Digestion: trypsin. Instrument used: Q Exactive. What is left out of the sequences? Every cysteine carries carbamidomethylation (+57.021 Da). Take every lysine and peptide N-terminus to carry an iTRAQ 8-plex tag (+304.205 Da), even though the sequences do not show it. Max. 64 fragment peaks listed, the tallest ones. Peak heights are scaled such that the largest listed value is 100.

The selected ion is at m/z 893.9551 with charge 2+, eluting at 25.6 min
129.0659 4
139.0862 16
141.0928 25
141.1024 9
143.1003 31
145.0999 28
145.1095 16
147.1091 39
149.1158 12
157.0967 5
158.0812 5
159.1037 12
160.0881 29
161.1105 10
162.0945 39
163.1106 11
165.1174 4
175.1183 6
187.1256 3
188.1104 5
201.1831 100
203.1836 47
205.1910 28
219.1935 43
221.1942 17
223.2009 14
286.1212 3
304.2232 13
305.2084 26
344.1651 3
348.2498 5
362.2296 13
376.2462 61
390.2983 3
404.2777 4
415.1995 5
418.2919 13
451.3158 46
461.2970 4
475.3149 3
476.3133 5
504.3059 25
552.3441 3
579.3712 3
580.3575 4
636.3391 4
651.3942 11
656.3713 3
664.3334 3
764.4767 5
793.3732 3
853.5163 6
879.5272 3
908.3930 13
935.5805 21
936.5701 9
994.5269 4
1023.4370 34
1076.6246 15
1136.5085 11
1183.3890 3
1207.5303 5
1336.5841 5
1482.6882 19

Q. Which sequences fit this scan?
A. AQCEDDLAEK
Confidence: 0.99

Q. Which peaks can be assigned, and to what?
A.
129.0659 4 ?
139.0862 16 ?
141.0928 25 ?
141.1024 9 ?
143.1003 31 ?
145.0999 28 ?
145.1095 16 ?
147.1091 39 ?
149.1158 12 ?
157.0967 5 ?
158.0812 5 ?
159.1037 12 ?
160.0881 29 ?
161.1105 10 ?
162.0945 39 ?
163.1106 11 ?
165.1174 4 ?
175.1183 6 ?
187.1256 3 ?
188.1104 5 ?
201.1831 100 ?
203.1836 47 ?
205.1910 28 ?
219.1935 43 ?
221.1942 17 ?
223.2009 14 ?
286.1212 3 ?
304.2232 13 ?
305.2084 26 intact tag
344.1651 3 ?
348.2498 5 a1
362.2296 13 ?
376.2462 61 b1
390.2983 3 ?
404.2777 4 ?
415.1995 5 ?
418.2919 13 ?
451.3158 46 y1
461.2970 4 ?
475.3149 3 ?
476.3133 5 a2
504.3059 25 b2
552.3441 3 ?
579.3712 3 ?
580.3575 4 y2
636.3391 4 a3
651.3942 11 y3
656.3713 3 ?
664.3334 3 b3
764.4767 5 y4
793.3732 3 b4
853.5163 6 ?
879.5272 3 ?
908.3930 13 b5
935.5805 21 ?
936.5701 9 ?
994.5269 4 y6
1023.4370 34 b6
1076.6246 15 ?
1136.5085 11 b7
1183.3890 3 ?
1207.5303 5 b8
1336.5841 5 b9
1482.6882 19 ?

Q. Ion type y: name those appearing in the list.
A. y1, y2, y3, y4 and y6.

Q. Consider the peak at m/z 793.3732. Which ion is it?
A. The ion b4 accounts for m/z 793.3732: the first 4 residues (AQCE), charge 1+.

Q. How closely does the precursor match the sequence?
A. Computed m/z 893.9587, giving -4.0 ppm error.

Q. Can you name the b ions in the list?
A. b1, b2, b3, b4, b5, b6, b7, b8 and b9.